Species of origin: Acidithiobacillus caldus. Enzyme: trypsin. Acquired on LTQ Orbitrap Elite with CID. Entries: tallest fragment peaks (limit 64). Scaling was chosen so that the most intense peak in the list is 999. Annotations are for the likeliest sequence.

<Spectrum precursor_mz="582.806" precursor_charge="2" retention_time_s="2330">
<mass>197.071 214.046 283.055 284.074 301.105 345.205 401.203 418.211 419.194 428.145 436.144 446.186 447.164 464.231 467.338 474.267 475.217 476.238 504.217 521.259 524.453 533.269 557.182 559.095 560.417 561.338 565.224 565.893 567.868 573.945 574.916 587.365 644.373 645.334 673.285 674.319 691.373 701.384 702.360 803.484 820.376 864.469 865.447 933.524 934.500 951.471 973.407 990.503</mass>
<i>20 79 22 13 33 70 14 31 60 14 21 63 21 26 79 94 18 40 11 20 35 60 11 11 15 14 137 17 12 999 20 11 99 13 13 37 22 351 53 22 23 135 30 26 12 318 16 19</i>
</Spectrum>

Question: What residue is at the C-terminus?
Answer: Arginine [R].

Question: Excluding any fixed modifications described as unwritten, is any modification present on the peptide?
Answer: No, none.

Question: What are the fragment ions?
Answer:
  474.267 y4
  587.365 y5
  644.373 y6
  701.384 y7
  864.469 y8
  951.471 y9
  476.238 y9++
  533.269 y10++
  464.231 b4
  820.376 b8
  990.503 b10
  446.186 b4-H2O
  504.217 b5-NH3
  674.319 b7-NH3

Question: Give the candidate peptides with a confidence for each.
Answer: VNSYGGIEGLR (99%)

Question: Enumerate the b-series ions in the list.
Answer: b4, b8 and b10.

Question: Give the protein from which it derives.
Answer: Porin (BAE27_08655, A0A1E7YM41), residues 286 to 296.

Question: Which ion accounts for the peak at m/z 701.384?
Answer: For m/z 701.384, the assignment is y7: the last 7 residues (GGIEGLR), charge 1+.

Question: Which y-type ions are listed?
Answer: y4, y5, y6, y7, y8, y9 and y10.